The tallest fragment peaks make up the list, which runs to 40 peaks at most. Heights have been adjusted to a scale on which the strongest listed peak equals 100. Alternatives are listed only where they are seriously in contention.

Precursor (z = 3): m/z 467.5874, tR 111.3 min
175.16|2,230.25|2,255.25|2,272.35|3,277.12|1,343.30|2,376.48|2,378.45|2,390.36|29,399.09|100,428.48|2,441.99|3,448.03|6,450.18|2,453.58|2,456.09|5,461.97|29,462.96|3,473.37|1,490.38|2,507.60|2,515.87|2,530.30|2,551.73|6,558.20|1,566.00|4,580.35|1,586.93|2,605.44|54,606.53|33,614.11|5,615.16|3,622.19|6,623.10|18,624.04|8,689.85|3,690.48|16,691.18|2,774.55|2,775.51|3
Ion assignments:
y1 175.16
y2 272.35
b1 343.30
precursor-H2O 3+ 461.97
b7 2+ 515.87
b9 2+ 614.11
y7 774.55
Proposed sequence: [TMT6plex]-LFDQAFGVPR + a sodium ion in place of a proton (+21.982 Da) (site open) (40%)

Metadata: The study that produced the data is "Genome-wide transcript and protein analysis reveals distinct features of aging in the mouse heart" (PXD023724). Sample organism: Mus musculus. Proteolytic enzyme: trypsin. The instrument in this experiment was Orbitrap Fusion; ions were fragmented by CID. Expect fragment mass errors of up to 0.5 m/z.